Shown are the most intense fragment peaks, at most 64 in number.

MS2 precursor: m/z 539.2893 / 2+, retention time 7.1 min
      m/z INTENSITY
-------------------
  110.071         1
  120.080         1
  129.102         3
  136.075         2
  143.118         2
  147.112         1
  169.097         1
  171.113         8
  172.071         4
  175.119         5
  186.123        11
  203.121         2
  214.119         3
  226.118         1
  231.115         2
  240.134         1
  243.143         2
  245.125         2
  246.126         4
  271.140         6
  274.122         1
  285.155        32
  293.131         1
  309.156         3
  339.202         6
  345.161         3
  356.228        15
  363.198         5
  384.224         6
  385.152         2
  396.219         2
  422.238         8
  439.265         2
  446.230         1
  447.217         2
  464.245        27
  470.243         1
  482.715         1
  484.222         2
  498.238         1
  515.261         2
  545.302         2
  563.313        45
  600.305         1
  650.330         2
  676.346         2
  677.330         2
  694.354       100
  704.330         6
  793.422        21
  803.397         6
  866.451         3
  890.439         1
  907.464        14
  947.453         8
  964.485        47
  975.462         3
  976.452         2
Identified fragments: [(175.119, "y(1)"), (363.198, "y(3)"), (464.245, "y(4)"), (563.313, "y(5)"), (694.354, "y(6)"), (793.422, "y(7)"), (907.464, "y(8)"), (964.485, "y(9)"), (171.113, "b(2)"), (285.155, "b(3)"), (384.224, "b(4)"), (515.261, "b(5)"), (245.125, "y(2)-NH3"), (446.230, "y(4)-H2O"), (447.217, "y(4)-NH3"), (545.302, "y(5)-H2O"), (676.346, "y(6)-H2O"), (677.330, "y(6)-NH3"), (890.439, "y(8)-NH3"), (947.453, "y(9)-NH3"), (498.238, "b(5)-NH3"), (143.118, "a(2)"), (356.228, "a(4)"), (172.071, "internal GN"), (186.123, "internal NV-CO"), (203.121, "internal VM-CO"), (214.119, "internal NV"), (231.115, "internal VM"), (271.140, "internal GNV")]
Likeliest peptide: IGNVMVTTSR (confidence 50%) or LGNVMVTTSR (confidence 50%)
Mass alone cannot separate the I and L versions.
Precursor neutral mass: 1076.564 Da

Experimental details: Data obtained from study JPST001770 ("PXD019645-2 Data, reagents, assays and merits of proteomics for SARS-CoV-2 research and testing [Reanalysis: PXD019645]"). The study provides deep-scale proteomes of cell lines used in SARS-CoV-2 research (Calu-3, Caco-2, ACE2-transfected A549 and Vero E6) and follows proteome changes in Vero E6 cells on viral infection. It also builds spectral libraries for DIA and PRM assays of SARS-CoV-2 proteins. Digestion enzyme: trypsin. For these measurements the instrument was Orbitrap Fusion Lumos.